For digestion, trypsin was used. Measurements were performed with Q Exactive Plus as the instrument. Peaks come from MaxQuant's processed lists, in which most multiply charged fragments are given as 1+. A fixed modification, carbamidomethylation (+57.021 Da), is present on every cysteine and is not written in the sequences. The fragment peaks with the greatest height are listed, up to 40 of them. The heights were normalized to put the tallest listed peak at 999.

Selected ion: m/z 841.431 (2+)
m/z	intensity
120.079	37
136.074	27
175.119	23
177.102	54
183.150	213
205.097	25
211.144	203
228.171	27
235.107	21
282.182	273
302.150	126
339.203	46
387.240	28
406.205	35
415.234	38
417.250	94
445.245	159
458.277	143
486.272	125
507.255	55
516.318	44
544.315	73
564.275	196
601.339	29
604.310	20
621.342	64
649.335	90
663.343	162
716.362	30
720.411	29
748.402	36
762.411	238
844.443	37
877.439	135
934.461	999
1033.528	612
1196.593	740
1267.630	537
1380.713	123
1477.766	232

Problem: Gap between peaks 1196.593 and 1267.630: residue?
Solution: Peak-to-peak difference 71.037; matches alanine (A), residue mass 71.037.

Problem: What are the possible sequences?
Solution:
1. GFPLAYVGDVVGTGSSR (prob. 99%)

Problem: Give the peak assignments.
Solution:
175.119  y1
406.205  y4
507.255  y5
564.275  y6
663.343  y7
762.411  y8
877.439  y9
934.461  y10
1033.528  y11
1196.593  y12
1267.630  y13
1380.713  y14
1477.766  y15
205.097  b2
302.150  b3
415.234  b4
486.272  b5
649.335  b6
748.402  b7
177.102  a2
387.240  a4
458.277  a5
621.342  a6
720.411  a7
183.150  internal PL-CO
211.144  internal PL
235.107  internal AY
282.182  internal PLA
445.245  internal PLAY
544.315  internal PLAYV
601.339  internal PLAYVG
120.079  imm. F
136.074  imm. Y

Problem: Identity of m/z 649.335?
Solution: For m/z 649.335, the assignment is b6: the first 6 residues (GFPLAY), charge 1+.

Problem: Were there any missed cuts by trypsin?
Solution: Zero.